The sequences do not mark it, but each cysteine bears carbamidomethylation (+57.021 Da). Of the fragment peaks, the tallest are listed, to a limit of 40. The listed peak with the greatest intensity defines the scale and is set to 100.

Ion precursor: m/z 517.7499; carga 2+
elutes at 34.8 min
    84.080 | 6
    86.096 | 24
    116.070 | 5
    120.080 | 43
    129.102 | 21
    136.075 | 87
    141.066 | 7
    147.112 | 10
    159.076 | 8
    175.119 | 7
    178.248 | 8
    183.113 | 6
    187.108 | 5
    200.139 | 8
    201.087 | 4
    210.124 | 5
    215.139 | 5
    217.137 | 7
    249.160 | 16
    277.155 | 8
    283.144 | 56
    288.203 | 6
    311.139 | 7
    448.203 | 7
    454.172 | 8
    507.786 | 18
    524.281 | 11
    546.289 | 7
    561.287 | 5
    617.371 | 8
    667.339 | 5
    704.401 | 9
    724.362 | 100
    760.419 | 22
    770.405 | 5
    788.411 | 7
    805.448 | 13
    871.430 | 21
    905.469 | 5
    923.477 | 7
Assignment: YFGELSYR
Confidence in the match: 35%
Other possibilities: YFGE[Methyl]VSYR (prob. 30%)
Neutral mass: 1033.485 Da
Ions assigned (top candidate): [(86.096, "immonium L/I"), (120.080, "immonium F"), (136.075, "immonium Y"), (175.119, "y1"), (283.144, "a2"), (311.139, "b2"), (667.339, "y5"), (724.362, "y6"), (871.430, "y7")]

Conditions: Sample: Prevotella intermedia ATCC 25611 = DSM 20706. Sample conditions: strain: ATCC 25611. The protein sample was treated with trypsin for digestion. The instrument in this experiment was Orbitrap Fusion Lumos.